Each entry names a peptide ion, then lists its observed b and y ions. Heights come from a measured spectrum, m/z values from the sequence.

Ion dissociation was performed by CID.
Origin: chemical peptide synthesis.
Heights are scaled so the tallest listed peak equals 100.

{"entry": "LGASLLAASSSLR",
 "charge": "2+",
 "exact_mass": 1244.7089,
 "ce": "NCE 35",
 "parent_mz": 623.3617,
 "peakList": [[242.150, 2, "b_3"], [288.203, 6, "y_2"], [310.672, 5, "y_6++"], [329.182, 5, "b_4"], [375.235, 21, "y_3"], [442.266, 22, "b_5"], [462.267, 39, "y_4"], [538.309, 8, "y_11++"], [549.299, 62, "y_5"], [555.350, 32, "b_6"], [566.820, 3, "y_12++"], [620.336, 2, "y_6"], [691.373, 100, "y_7"], [697.424, 22, "b_8"], [784.456, 11, "b_9"], [804.457, 75, "y_8"], [871.488, 5, "b_10"], [917.541, 13, "y_9"], [958.520, 2, "b_11"], [1004.573, 8, "y_10"], [1071.604, 2, "b_12"], [1075.611, 2, "y_11"], [1132.632, 1, "y_12"]]}

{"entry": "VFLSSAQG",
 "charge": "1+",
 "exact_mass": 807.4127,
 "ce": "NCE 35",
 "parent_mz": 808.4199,
 "peakList": [[247.144, 1, "b_2"], [360.228, 3, "b_3"], [362.167, 4, "y_4"], [447.260, 5, "b_4"], [449.199, 12, "y_5"], [534.292, 8, "b_5"], [562.283, 21, "y_6"], [605.329, 71, "b_6"], [733.388, 100, "b_7"]]}

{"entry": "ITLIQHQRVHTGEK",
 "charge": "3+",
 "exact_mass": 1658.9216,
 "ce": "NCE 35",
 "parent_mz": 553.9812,
 "peakList": [[215.139, 5, "b_2"], [328.223, 1, "b_3"], [413.730, 3, "y_7++"], [434.225, 2, "y_4"], [441.307, 1, "b_4"], [477.759, 5, "y_8++"], [495.796, 3, "b_8++"], [545.330, 10, "b_9++"], [546.289, 9, "y_9++"], [571.283, 1, "y_5"], [610.318, 18, "y_10++"], [613.859, 2, "b_10++"], [666.860, 36, "y_11++"], [670.352, 2, "y_6"], [692.894, 1, "b_12++"], [706.425, 3, "b_6"], [723.402, 100, "y_12++"], [757.415, 14, "b_13++"], [773.926, 48, "y_13++"]]}

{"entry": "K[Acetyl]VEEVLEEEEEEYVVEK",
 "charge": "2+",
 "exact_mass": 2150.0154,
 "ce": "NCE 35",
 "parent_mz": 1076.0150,
 "peakList": [[375.224, 35, "y_3"], [399.224, 9, "b_3"], [474.292, 26, "y_4"], [512.745, 5, "y_8++"], [528.266, 23, "b_4"], [627.335, 27, "b_5"], [637.356, 37, "y_5"], [641.788, 6, "y_10++"], [740.419, 48, "b_6"], [757.841, 4, "b_12++"], [762.851, 3, "y_12++"], [766.398, 26, "y_6"], [839.372, 4, "b_13++"], [869.461, 47, "b_7"], [876.907, 6, "y_14++"], [888.907, 11, "b_14++"], [895.441, 28, "y_7"], [938.441, 6, "b_15++"], [941.428, 8, "y_15++"], [990.962, 3, "y_16++"], [998.504, 44, "b_8"], [1024.483, 46, "y_8"], [1127.547, 31, "b_9"], [1153.526, 69, "y_9"], [1256.589, 19, "b_10"], [1282.568, 80, "y_10"], [1385.632, 19, "b_11"], [1411.611, 93, "y_11"], [1514.674, 32, "b_12"], [1524.695, 100, "y_12"], [1623.764, 19, "y_13"], [1677.738, 22, "b_13"], [1752.806, 10, "y_14"], [1776.806, 36, "b_14"], [1875.875, 14, "b_15"], [1881.849, 15, "y_15"]]}